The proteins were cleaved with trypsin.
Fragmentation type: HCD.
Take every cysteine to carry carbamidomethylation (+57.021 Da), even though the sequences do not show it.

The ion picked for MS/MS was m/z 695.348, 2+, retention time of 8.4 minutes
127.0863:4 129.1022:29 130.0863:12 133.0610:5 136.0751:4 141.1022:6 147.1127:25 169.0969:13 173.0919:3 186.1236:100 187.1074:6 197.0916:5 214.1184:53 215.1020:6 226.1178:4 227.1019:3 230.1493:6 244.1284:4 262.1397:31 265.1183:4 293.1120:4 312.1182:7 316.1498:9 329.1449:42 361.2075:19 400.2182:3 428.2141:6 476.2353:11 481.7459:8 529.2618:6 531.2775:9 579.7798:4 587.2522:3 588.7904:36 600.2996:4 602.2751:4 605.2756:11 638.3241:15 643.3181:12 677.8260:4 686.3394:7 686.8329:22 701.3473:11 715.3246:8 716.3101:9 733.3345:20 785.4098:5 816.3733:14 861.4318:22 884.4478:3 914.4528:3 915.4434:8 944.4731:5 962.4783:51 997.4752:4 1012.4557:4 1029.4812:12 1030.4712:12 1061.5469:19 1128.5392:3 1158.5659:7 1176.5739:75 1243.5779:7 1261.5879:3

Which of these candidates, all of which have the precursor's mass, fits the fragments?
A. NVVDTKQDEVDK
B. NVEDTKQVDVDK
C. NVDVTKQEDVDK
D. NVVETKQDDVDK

Chosen: C (NVDVTKQEDVDK). Matching the b and y ions to the spectrum gives 18 for A, 12 for B, 22 for C and 13 for D.

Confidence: very high
Peak annotations:
a2: 186.12
y10: 1176.57
b2: 214.12
y8: 962.48
b3: 329.14
y10^2: 588.79
y2: 262.14
y1-H2O: 129.10
y1: 147.11
precursor-NH3^2: 686.83
y7: 861.43
y6: 733.33
y9: 1061.55
y3: 361.21
y11^2: 638.32
y1-NH3: 130.09
b9: 1029.48
y5: 605.28
y4: 476.24
y6-NH3: 716.31
y9^2: 531.28
internal-DVT: 316.15
y6-H2O: 715.32
y8^2: 481.75
precursor-H2O^2: 686.34
b11: 1243.58
y10-H2O: 1158.57
b3-NH3: 312.12
b4: 428.21
b5: 529.26
internal-TK: 230.15
internal-VD-CO: 187.11
internal-VD: 215.10
b7: 785.41
y8-H2O: 944.47
b2-NH3: 197.09
y10-H2O^2: 579.78
b9-NH3: 1012.46
y2-H2O: 244.13
b8: 914.45
a4: 400.22